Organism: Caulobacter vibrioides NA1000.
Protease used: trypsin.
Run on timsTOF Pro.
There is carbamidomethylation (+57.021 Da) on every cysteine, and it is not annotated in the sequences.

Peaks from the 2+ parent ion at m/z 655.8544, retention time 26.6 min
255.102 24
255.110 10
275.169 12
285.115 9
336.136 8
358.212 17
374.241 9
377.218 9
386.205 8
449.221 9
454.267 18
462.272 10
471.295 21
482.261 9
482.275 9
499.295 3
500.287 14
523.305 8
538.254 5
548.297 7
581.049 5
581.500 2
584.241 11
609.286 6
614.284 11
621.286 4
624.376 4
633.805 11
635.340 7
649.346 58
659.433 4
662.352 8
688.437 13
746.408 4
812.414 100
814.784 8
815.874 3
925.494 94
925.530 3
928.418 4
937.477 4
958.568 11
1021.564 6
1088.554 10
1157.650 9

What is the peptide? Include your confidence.
GTNIIYTSSVAGK, 99%

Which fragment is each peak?
255.110 b3-H2O, 275.169 y3, 374.241 y4, 386.205 b4, 471.295 a5, 482.261 b5-NH3, 499.295 b5, 548.297 y6, 649.346 y7, 662.352 b6, 812.414 y8, 925.494 y9, 937.477 b9, 1021.564 y10-NH3

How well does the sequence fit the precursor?
The calculated m/z comes out at 655.8512, for an error of +4.9 ppm.